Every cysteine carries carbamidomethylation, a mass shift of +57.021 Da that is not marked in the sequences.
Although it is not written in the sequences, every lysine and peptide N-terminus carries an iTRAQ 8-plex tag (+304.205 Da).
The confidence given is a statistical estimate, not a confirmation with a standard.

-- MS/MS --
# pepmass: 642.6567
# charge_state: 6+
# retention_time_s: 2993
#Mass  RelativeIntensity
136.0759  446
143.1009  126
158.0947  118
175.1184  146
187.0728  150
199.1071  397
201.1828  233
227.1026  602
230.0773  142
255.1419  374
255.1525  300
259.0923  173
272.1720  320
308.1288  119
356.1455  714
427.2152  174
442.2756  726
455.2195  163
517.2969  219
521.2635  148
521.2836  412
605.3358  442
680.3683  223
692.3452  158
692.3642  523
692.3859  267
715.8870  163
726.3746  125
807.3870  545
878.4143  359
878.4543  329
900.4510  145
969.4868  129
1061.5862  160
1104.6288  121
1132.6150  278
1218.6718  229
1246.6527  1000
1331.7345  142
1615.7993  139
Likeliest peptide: TDSRPSIANLAGENSFIDNLPEEVVAN(+0.98)SYGLPR
Reliability: 85%
Mods: deamidation on N27
Chemical formula: C160[13C]7H264N45[15N]O58
Explained intensity: 69%
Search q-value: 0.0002
Neutral mass: 3849.897 Da
Ion assignments: 136.08: imm(Y), 158.09: y1-17, 175.12: y1, 199.11: int(PE-28), 227.10: int(PE), 230.08: int(DN), 255.14: y2-17, 259.09: int(EE), 272.17: y2, 442.28: y4, 521.28: b2, 605.34: y5, 680.37: b10^2, 692.36: y6, 715.89: b11^2, 807.39: y7, 878.41: y16-18^2, 900.45: b15-18^2, 1061.59: b7, 1104.63: a8, 1132.62: b8, 1218.67: a9, 1246.65: b9

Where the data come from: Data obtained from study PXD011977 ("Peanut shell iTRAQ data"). Organism of origin: Arachis hypogaea. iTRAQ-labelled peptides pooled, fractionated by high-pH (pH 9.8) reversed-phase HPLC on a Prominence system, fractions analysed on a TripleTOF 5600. Proteins were cut into peptides with trypsin. Data acquired on TripleTOF 5600.